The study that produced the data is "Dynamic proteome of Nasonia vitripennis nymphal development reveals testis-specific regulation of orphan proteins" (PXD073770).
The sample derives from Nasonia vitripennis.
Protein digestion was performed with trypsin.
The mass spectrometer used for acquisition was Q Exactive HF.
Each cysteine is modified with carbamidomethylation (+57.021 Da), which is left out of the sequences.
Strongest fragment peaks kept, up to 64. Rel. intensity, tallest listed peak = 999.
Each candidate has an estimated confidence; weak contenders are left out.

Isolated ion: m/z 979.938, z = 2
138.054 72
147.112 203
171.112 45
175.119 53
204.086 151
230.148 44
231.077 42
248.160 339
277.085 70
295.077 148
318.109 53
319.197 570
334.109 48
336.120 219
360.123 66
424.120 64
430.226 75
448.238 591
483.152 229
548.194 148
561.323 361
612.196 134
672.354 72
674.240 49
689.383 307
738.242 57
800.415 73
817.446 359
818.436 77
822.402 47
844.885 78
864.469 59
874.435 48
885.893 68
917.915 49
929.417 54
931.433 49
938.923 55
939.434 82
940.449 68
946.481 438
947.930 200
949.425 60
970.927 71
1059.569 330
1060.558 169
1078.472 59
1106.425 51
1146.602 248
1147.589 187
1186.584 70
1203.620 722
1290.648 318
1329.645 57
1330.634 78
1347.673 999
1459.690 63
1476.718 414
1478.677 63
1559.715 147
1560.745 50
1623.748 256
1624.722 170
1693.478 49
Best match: TSM[Oxidation]M[Oxidation]EGSGSLEQQLEATK
How sure: near certain, 99%
Alternatives: n/a
Mods: oxidation on M3 and oxidation on M4
Explained intensity: 77%
Bond coverage: 17 of 17
Neutral mass: 1957.861 Da
Order taken from the database: none
Fragment ions: 147.112 y1 | 230.148 y2-H2O | 248.160 y2 | 277.085 M[Oxidation]E internal | 295.077 M[Oxidation]M[Oxidation] internal | 318.109 b3-H2O | 319.197 y3 | 334.109 M[Oxidation]EG internal | 336.120 b3 | 424.120 M[Oxidation]M[Oxidation]E internal | 430.226 y4-H2O | 448.238 y4 | 483.152 b4 | 561.323 y5 | 612.196 b5 | 672.354 y6-NH3 | 689.383 y6 | 738.242 b7-H2O | 800.415 y7-NH3 | 817.446 y7 | 885.893 y16(2+) | 929.417 y17(2+) | 946.481 y8 | 970.927 prec-H2O(2+) | 1059.569 y9 | 1146.602 y10 | 1186.584 y11-NH3 | 1203.620 y11 | 1290.648 y12 | 1329.645 y13-H2O | 1330.634 y13-NH3 | 1347.673 y13 | 1459.690 y14-NH3 | 1476.718 y14 | 1623.748 y15